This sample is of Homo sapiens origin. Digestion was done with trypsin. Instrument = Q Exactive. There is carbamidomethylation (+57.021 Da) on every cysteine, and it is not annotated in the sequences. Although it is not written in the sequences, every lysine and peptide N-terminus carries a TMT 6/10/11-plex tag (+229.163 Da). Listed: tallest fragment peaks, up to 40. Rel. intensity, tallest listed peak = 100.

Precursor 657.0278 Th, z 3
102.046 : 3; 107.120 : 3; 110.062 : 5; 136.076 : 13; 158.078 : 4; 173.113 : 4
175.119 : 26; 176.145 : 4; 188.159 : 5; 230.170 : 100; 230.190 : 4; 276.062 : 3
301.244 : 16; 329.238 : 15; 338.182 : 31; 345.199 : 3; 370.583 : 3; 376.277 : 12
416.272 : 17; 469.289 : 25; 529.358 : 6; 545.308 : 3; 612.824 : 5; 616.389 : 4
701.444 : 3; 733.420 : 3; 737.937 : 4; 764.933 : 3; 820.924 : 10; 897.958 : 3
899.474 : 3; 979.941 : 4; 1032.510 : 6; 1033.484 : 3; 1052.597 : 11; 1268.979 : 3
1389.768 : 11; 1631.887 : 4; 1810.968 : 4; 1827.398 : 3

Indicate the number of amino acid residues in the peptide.
The peptide has 13 residues.

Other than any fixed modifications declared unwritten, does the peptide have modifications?
No, nothing to report.

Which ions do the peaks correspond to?
175.119 = y1 +R; 338.182 = y2 +Y; 469.289 = y5²⁺ +KIE; 1052.597 = y6 +D; 612.824 = y8²⁺ +GD; 820.924 = y12²⁺; 329.238 = b1 +V; 416.272 = b2 +S; 529.358 = b3 +I; 616.389 = b4 +S; 1032.510 = b8; 1389.768 = b9 +K; 1631.887 = b11 +IE; 899.474 = b7-H2O; 301.244 = a1; 136.076 = immonium Y; 230.170 = intact tag

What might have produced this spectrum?
#1 VSISEGDDKIEYR 0.99

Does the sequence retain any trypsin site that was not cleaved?
Missed cleavage count: 1; located after K9.